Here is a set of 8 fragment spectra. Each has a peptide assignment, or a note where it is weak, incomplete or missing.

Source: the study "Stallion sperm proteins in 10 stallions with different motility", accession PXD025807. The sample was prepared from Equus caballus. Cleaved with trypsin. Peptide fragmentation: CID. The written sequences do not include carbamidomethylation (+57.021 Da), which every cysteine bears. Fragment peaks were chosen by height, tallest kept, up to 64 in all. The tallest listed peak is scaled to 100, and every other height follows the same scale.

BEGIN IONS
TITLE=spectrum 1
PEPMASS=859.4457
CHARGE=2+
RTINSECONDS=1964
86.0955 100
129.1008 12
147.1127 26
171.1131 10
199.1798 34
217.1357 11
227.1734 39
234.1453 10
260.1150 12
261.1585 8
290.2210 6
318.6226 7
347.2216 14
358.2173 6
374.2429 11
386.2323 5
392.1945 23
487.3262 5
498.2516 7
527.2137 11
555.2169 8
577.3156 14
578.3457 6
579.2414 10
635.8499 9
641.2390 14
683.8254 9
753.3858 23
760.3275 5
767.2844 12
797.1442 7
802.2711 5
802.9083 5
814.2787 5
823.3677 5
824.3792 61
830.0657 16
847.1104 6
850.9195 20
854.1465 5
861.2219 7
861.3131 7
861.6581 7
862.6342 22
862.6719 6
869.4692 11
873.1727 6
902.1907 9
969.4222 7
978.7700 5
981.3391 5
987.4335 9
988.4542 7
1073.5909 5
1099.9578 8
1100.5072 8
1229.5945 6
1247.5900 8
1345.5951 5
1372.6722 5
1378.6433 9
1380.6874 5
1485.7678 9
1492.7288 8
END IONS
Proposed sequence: ILLMFLDICTELSK with a sodium ion in place of a proton (+21.982 Da) (unlocalised), probability 0.90
Protein: Sperm acrosome associated 9 (SPACA9, F6V308)
Peak labels: y1 = 147.11, y2 = 234.15, y5 = 577.32, y8 = 987.43, y9 = 1100.51, y10 = 1247.59, y11 = 1378.64, y13^2 = 802.91, b2 = 227.17, y1-18 = 129.10, y8-18 = 969.42, y10-18 = 1229.59, a2 = 199.18, precursor-17^2 = 850.92, int LLM = 358.22, immonium L/I = 86.10

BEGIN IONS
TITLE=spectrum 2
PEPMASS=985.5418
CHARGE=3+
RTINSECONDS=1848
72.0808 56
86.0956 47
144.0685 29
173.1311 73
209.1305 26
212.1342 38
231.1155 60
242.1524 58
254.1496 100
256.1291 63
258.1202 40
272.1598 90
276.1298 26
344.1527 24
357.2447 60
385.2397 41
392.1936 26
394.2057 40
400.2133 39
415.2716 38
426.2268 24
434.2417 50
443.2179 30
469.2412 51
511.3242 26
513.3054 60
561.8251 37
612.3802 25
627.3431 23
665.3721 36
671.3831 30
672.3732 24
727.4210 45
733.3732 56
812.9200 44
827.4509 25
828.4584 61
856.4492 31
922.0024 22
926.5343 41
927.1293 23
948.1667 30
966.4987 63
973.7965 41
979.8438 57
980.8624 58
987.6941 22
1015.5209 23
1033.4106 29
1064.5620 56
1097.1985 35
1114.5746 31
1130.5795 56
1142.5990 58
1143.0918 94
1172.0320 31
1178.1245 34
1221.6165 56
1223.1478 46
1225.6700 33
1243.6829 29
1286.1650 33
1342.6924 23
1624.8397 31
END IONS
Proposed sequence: ISALQSAGVVVSMSPAQLGTTIYKNFLR isolated at M+3, probability 0.45; ISALQSAGVVVSMSPAQLGTTIYKN(deam)FLR isolated at M+2, probability 0.10; something else, probability 0.45
Peak labels (best match): y12^2 = 727.42, b3 = 272.16, b4 = 385.24, b5 = 513.31, b7 = 671.38, b9 = 827.45, b10 = 926.53, b13 = 1243.68, b3-18 = 254.15, b13-18 = 1225.67, a2 = 173.13, int SPA = 256.13, immonium V = 72.08, immonium L/I = 86.10, b9 isotope = 828.46

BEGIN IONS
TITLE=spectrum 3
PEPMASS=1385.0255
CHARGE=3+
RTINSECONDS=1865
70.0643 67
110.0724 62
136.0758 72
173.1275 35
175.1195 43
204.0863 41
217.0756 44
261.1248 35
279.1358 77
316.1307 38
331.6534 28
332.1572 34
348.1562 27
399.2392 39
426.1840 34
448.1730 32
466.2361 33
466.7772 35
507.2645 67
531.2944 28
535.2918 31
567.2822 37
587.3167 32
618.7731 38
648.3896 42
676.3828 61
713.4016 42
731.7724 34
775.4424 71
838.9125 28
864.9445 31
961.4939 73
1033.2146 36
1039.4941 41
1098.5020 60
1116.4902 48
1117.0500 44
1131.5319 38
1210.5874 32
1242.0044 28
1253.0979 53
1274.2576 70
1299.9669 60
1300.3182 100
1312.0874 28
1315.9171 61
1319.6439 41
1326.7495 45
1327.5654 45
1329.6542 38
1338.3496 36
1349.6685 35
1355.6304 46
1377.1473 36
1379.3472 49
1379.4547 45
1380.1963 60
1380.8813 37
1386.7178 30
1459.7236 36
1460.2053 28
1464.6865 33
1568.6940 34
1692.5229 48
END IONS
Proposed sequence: no peptide assigned

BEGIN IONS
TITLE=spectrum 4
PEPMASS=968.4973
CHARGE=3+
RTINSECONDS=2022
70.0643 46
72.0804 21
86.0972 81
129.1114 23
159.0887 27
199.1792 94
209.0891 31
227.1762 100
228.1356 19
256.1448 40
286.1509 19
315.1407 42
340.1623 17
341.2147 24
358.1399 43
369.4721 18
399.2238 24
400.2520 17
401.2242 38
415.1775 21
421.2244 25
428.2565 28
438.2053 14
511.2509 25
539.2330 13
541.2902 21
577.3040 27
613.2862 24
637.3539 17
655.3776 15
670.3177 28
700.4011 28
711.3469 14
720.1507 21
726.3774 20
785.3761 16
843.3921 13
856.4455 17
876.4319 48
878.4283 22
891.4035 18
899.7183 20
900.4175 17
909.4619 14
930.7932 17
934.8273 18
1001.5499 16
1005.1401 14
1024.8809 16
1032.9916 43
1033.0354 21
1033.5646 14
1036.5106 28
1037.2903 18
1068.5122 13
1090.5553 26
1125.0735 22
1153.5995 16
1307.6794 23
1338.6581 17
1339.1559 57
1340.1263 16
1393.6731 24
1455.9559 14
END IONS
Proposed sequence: no peptide assigned

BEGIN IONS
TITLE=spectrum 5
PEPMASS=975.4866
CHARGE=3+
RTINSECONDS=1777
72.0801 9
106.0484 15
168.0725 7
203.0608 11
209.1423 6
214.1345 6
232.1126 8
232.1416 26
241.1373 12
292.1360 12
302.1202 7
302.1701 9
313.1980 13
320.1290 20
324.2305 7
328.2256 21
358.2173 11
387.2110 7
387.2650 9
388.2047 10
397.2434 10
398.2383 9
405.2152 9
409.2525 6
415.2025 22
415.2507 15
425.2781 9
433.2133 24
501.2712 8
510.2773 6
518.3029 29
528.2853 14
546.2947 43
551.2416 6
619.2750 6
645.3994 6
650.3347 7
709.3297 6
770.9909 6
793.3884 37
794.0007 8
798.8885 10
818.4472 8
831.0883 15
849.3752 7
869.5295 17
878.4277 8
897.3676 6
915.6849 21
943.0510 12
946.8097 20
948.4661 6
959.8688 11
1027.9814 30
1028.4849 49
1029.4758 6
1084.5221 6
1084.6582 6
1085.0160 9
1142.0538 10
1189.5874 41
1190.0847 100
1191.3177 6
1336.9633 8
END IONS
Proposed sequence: MSTLLPLLPNSCPLDVSHAICSIGDGR isolated at M+1, probability 0.80; MSTLLPLLPN(deam)SCPLDVSHAICSIGDGR, probability 0.10
Protein: BTB domain-containing protein (LOC100066986, F7A6Z7)
Peak labels (best match): y2 = 232.14, y9 = 948.47, y15^2 = 798.89, y19^2 = 1027.98, y20^2 = 1084.52, y22^2 = 1189.59, b3 = 320.13, b4 = 433.21, b5 = 546.29, b8 = 869.53, b3-18 = 302.12, b4-18 = 415.20, b5-18 = 528.29, a3 = 292.14, a4 = 405.22, a5 = 518.30, int STL = 302.17, int LLP = 324.23, int TLL = 328.23, int TLLP = 425.28, immonium V = 72.08, y19^2 isotope = 1028.48, y20^2 isotope = 1085.02, y22^2 isotope = 1190.08

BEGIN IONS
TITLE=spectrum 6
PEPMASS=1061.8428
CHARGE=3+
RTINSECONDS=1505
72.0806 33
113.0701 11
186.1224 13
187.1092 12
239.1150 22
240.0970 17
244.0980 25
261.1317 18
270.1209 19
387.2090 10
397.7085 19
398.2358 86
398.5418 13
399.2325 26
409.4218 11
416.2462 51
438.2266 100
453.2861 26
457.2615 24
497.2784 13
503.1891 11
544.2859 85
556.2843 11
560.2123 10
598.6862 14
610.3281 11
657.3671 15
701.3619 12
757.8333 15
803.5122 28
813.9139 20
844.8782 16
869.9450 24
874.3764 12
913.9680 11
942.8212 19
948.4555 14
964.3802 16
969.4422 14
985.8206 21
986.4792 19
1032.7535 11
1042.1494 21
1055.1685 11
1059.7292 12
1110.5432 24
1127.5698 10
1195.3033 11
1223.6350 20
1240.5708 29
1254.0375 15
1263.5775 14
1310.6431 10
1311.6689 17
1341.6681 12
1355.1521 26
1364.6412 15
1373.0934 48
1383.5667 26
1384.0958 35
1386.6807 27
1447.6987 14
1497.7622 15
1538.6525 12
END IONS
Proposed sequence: no confident match

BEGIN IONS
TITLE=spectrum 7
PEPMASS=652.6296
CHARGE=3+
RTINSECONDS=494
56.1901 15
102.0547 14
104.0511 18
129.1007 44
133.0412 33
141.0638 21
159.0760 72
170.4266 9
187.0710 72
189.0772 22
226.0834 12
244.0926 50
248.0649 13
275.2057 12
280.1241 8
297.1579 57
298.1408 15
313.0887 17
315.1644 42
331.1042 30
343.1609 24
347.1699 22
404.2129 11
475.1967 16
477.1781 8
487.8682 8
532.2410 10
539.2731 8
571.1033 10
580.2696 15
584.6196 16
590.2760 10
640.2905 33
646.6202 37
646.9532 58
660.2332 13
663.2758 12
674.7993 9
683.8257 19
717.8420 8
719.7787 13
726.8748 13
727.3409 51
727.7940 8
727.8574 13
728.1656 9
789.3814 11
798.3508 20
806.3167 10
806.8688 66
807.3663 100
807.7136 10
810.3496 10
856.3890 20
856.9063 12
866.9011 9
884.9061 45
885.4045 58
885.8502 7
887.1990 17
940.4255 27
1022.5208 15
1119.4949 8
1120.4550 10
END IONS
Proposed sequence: GEGVCSTQN(deam)SQQCMLKK, probability 0.60; GEGVCSTQ(deam)NSQQCMLKK, probability 0.30
Protein: Acrosomal vesicle protein 1 (ACRV1, A0A3Q2I040)
Peak labels (best match): y2 = 275.21, y6^2 = 404.21, y8 = 1022.52, y11^2 = 683.83, y12^2 = 727.34, y13^2 = 807.37, y14^2 = 856.91, y15^2 = 885.40, b2 = 187.07, b3 = 244.09, b4 = 343.16, y1-18 = 129.10, y13-18^2 = 798.35, b3-18 = 226.08, a2 = 159.08, a4 = 315.16, precursor-18^3 = 646.62, precursor-17^3 = 646.95, int CSTQ = 477.18, immonium E = 102.05, immonium M = 104.05, immonium C(cam) = 133.04

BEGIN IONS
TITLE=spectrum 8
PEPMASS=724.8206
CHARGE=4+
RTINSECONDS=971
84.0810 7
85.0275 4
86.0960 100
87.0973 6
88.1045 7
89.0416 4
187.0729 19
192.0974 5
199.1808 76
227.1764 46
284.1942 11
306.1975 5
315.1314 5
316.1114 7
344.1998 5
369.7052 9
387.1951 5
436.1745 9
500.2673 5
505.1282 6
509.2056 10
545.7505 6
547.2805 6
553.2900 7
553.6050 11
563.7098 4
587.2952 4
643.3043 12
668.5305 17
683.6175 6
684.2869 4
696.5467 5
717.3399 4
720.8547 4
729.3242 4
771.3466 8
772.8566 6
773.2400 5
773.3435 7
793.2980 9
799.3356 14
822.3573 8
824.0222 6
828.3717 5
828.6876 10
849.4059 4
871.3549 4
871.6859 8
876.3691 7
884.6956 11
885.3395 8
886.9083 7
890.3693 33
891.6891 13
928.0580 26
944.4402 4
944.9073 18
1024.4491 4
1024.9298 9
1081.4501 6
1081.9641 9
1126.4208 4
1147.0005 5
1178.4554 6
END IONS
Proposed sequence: LLGESSFNCDDISEGEN(deam)KHSEPSTSR, probability 0.20; LLGESSFN(deam)CDDISEGENKHSEPSTSR, probability 0.20; LLGESSFNCDDISEGENKHSEPSTSR isolated at M+1, probability 0.20; something else, probability 0.40
Peak labels (best match): y5 = 547.28, y14^2 = 773.34, y17^2 = 944.91, y18^2 = 1024.93, y18^3 = 683.62, y19^2 = 1081.96, y22^3 = 828.69, y23^3 = 871.69, y25^4 = 696.55, b2 = 227.18, b3 = 284.19, b5 = 500.27, b6 = 587.30, a2 = 199.18, int EGE = 316.11, immonium K-17 = 84.08, immonium L/I = 86.10